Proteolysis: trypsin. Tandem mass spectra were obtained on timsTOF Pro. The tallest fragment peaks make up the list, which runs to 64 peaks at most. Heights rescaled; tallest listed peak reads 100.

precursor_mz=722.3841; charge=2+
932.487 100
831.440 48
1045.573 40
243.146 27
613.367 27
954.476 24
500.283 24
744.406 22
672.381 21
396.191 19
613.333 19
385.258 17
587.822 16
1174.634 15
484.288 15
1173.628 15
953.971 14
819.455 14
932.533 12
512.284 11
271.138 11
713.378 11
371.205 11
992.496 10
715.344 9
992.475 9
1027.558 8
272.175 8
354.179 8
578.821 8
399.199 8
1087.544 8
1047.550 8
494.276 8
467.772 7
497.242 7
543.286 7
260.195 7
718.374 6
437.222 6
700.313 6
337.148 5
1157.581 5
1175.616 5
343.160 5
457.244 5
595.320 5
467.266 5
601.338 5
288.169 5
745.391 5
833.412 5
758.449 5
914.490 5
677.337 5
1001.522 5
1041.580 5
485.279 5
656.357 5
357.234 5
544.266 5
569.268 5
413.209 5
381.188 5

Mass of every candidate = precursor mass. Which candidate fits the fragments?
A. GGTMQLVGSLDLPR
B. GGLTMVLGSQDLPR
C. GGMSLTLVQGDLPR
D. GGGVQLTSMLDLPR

Choice D, GGGVQLTSMLDLPR.

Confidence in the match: secure, 99%
Peak identities: a4+ = 243.146, b4+ = 271.138, y2+ = 272.175, a5+ = 371.205, b5-H2O+ = 381.188, y3+ = 385.258, b5+ = 399.199, a6+ = 484.288, b6-H2O+ = 494.276, y4+ = 500.283, b6+ = 512.284, b7-H2O+ = 595.320, b7+ = 613.333, y5+ = 613.367, y12-H2O++ = 656.357, precursor-H2O++ = 713.378, y6+ = 744.406, y7+ = 831.440, y8+ = 932.487, y9-H2O+ = 1027.558, y9+ = 1045.573, y10+ = 1173.628, y10+ isotope = 1174.634
Likely interfering peptide: RPLSAFFLFSQDERPDIK/3 at m/z 722.72, with y2+ = 260.195, b6+ = 672.381, b7+ = 819.455, b8+ = 932.533, y9+ = 1087.544